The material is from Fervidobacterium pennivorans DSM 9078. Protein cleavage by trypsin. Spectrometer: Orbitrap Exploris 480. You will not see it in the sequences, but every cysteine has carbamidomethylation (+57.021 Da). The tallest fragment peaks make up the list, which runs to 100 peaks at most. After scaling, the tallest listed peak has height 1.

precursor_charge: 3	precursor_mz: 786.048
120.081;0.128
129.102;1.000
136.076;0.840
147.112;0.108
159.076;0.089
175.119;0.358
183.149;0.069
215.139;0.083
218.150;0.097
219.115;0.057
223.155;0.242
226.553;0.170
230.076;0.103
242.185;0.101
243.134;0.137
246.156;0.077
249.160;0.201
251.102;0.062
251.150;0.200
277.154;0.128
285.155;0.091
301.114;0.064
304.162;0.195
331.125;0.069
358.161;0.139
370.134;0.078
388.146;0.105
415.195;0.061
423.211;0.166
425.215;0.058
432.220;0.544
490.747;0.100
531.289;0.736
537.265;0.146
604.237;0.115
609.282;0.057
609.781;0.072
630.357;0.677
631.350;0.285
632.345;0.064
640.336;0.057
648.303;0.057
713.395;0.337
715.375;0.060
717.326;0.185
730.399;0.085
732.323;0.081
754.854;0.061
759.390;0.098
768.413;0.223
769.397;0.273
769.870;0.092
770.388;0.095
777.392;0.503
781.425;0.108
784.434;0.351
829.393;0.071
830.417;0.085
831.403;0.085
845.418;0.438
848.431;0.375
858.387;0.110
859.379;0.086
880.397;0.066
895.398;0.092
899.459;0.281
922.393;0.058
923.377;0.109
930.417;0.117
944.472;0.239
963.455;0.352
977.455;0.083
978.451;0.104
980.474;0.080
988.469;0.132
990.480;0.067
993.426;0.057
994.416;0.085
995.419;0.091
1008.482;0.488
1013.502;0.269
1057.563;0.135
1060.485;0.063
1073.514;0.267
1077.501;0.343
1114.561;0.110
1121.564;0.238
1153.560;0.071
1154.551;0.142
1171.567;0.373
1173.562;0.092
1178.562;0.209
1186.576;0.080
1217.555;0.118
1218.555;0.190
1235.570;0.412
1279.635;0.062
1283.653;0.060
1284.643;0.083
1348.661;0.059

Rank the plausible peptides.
{"IKGAGGM(ox)VDYLGTNDAM(ox)VVQER": 0.98}

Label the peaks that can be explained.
[(175.119, "y1"), (304.162, "y2"), (432.220, "y3"), (531.289, "y4"), (630.357, "y5"), (777.392, "y6"), (848.431, "y7"), (963.455, "y8"), (1077.501, "y9"), (1235.570, "y11"), (1348.661, "y12"), (242.185, "b2"), (845.418, "b9"), (423.211, "b9^2"), (1008.482, "b10"), (1121.564, "b11"), (1279.635, "b13"), (754.854, "b15^2"), (415.195, "y3-NH3"), (713.395, "y6-CH4SO"), (784.434, "y7-CH4SO"), (830.417, "y7-H2O"), (831.403, "y7-NH3"), (899.459, "y8-CH4SO"), (1013.502, "y9-CH4SO"), (1171.567, "y11-CH4SO"), (1217.555, "y11-H2O"), (609.282, "y11-H2O^2"), (781.425, "b9-CH4SO"), (990.480, "b10-H2O"), (1057.563, "b11-CH4SO"), (1178.562, "precursor^2"), (159.076, "int. GT"), (230.076, "int. ND"), (249.160, "int. YL-CO"), (277.154, "int. YL"), (301.114, "int. NDA"), (331.125, "int. TND"), (388.146, "int. GTND"), (136.076, "imm. Y"), (609.781, "y11-H2O^2 iso1")]

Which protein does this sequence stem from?
Probable butyrate kinase (buk, H9UAE4), residues 240 to 261.

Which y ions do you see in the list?
y1, y2, y3, y4, y5, y6, y7, y8, y9, y11 and y12.

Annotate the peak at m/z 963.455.
Assignment for m/z 963.455: y8, i.e. the last 8 residues (DAMVVQER), charge 1+.